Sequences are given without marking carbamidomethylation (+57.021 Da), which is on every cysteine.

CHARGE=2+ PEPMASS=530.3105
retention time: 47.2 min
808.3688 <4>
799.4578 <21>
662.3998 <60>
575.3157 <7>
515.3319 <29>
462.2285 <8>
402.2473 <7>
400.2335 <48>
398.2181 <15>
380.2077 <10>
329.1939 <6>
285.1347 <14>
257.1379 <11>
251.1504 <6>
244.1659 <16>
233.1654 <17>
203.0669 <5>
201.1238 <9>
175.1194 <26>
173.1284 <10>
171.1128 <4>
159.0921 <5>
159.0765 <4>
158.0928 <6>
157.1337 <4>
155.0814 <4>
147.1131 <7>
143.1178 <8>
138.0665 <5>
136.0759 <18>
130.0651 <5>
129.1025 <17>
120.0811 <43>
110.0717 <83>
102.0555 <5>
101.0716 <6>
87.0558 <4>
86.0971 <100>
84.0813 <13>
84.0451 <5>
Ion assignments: y1 (175.1194), y3 (402.2473), y4 (515.3319), y5 (662.3998), y6 (799.4578), y6^2+ (400.2335), b3 (398.2181), y1-NH3 (158.0928), b3-H2O (380.2077), a2 (233.1654), int LH (251.1504), int HF-CO (257.1379), int HF (285.1347), imm Q-NH3 (84.0451), imm L/I (86.0971), imm Q (101.0716), imm H (110.0717), imm F (120.0811)
Putative IDs:
* FLHFLQVR (high)
PTMs: none
Calculated mass: 1058.6025 Da
Precursor mass error: +3.7 ppm
Explained intensity: 75%
Backbone bonds with an ion: 5 of 7
Observed mass: 1058.606 Da

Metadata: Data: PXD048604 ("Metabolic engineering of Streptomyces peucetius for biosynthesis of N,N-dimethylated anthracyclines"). The sample is from Streptomyces peucetius subsp. caesius. Cleaved with trypsin. Which instrument and fragmentation? Q Exactive HF and HCD.